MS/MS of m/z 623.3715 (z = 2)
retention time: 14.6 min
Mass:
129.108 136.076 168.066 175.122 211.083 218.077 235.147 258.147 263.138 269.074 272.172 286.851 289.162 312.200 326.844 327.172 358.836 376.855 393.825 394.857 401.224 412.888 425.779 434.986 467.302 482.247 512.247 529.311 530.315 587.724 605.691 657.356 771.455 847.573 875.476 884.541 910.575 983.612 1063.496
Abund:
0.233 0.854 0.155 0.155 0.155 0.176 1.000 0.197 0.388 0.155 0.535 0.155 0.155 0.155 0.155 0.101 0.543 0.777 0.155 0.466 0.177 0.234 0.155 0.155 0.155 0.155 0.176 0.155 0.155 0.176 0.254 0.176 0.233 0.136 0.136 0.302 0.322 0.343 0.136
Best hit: VYVINKKEPR
Chance of being right: 0.99
Competing matches: none found
Molecular formula: C57H96N16O15
Backbone bonds with an ion: 7 of 9
Species: Corynebacterium glutamicum
Residues the ladder does not order: V1-Y2, N5-K6
Peaks accounted for: 175.12 y1; 272.17 y2; 401.22 y3; 529.31 y4; 771.46 y6; 884.54 y7; 983.61 y8; 263.14 b2; 235.15 a2; 136.08 imm Y

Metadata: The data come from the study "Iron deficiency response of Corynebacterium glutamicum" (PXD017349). Taxonomy: Corynebacterium glutamicum ATCC 13032. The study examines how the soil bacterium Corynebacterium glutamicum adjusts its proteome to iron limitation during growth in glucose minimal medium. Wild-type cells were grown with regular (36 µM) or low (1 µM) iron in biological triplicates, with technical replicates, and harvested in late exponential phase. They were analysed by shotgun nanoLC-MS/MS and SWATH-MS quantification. Recorded for this sample: strain: ATCC 13032; genotype: wild type; material: cells; medium: glucose minimal medium; time: late exponential phase; treatment: regular iron; dose: 36 µM iron. Enzymatic digestion was performed using trypsin. Spectra from TripleTOF 6600.